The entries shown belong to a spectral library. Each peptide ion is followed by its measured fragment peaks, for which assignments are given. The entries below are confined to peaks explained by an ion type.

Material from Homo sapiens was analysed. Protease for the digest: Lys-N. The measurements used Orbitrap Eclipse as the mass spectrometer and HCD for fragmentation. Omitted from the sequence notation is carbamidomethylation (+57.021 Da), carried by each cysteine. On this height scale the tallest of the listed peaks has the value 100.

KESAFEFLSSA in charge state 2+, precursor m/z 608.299
120.08	100 <imm(F)>
147.08	21 <internal-SS-CO>
159.08	14 <y_2-H2O>
175.07	53 <internal-SS>
177.09	73 <y_2>
201.12	13 <internal-LS>
240.13	10 <b_2-H2O>
246.11	21 <y_3-H2O>
258.15	8 <b_2>
264.12	21 <y_3>
277.12	10 <internal-FE>
435.19	11 <internal-ESAF>
563.28	12 <b_5>
692.32	66 <b_6>
821.38	12 <b_7-H2O>
839.39	82 <b_7>
952.48	26 <b_8>
1039.52	12 <b_9>
Match confidence: secure, 99%